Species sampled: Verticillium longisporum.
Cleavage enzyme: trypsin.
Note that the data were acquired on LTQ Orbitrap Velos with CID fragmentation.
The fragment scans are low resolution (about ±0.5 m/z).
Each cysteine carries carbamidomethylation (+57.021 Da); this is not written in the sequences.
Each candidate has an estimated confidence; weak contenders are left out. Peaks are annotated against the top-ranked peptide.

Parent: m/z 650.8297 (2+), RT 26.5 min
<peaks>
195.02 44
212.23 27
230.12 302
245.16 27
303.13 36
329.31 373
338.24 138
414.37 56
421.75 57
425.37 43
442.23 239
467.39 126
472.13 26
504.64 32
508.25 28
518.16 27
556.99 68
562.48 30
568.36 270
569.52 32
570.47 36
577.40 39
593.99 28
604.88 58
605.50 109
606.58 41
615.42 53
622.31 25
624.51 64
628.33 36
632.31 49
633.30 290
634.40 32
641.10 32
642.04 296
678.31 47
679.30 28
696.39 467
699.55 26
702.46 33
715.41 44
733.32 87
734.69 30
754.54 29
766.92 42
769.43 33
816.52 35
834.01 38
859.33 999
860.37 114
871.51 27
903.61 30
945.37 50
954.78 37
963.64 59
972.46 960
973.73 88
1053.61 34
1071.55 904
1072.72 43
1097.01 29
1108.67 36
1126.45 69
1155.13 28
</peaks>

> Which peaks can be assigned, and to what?
y2 +YR	338.24
y3 +E	467.39
y4 +T	568.36
y5 +Q	696.39
y6 +Y	859.33
y7 +L	972.46
y8 +V	1071.55
b2 +TQ	230.12
b3 +V	329.31
b4 +L	442.23
b5 +Y	605.50
b6 +Q	733.32
b8 +TE	963.64
b9 +Y	1126.45
y5-H2O	678.31
y8-H2O	1053.61
b2-H2O	212.23
b4-NH3	425.37
b6-H2O	715.41
b7-H2O	816.52
b8-H2O	945.37
b9-H2O	1108.67
a4	414.37
prec-H2O++	642.04
y4 M+1	569.52
b5 M+1	606.58
y6 M+1	860.37
y8 M+1	1072.72

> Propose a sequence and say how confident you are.
TQVLYQTEYR
ID confidence: confident, 99%

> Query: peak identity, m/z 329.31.
Identity of m/z 329.31: b3 - the first 3 residues (TQV), charge 1+.

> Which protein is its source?
rhamnogalacturonan endolyase (BN1723_003773, A0A0G4M9T4), residues 360 to 369 (other genes whose proteins hold it: 1).

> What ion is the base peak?
m/z 859.33 corresponds to y6, i.e. the last 6 residues (YQTEYR), charge 1+.

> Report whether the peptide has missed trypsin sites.
No site was missed.